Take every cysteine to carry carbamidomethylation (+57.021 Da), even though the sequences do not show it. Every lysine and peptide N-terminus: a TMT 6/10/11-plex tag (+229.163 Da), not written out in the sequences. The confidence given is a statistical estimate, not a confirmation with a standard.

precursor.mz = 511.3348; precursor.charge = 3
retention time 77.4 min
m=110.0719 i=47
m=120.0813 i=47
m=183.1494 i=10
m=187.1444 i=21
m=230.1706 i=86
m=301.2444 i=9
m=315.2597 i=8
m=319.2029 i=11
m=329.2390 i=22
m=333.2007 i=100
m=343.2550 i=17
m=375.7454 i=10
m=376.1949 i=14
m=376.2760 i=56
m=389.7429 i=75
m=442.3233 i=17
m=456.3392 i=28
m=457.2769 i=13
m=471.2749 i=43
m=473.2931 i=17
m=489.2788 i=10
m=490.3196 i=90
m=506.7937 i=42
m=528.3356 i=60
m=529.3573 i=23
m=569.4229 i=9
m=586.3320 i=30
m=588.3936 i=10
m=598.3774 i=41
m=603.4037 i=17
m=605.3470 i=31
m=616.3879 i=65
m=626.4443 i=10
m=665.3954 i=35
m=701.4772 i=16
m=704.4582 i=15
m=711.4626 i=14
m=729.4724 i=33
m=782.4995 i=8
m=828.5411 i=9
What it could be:
#1 VLSSLVTLNK - 99%
Chemical formula: C64[13C]8H128N14[15N]2O19 | Monoisotopic mass: 1530.9751 Da | Precursor error: +4.9 ppm | Explained intensity: 44% | From protein: Rho guanine nucleotide exchange factor 7 (Arhgef7, Q9ES28)
Ion assignments:
- y2, 490.3196
- cleaved tag, 230.1706
- b4, 616.3879
- y1, 376.2760
- b4-H2O, 598.3774
- b5, 729.4724
- b3, 529.3573
- b1, 329.2390
- y3, 603.4037
- b2, 442.3233
- y2-NH3, 473.2931
- a5, 701.4772
- y4, 704.4582
- b5-H2O, 711.4626
- a4, 588.3936
- b6, 828.5411
- a1, 301.2444
Probably mixed in: ILIGSSFPLSGGR, 3+, precursor 511.64. Ions: y4 376.1949, b2 456.3392, y5 489.2788, b3 569.4229, y6 586.3320, b4 626.4443

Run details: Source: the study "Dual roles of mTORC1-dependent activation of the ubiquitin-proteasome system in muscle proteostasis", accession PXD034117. Origin (species): Mus musculus. Sample conditions: material: skeletal muscle. The peptides result from digestion with trypsin. What were the spectra measured on? Q Exactive HF.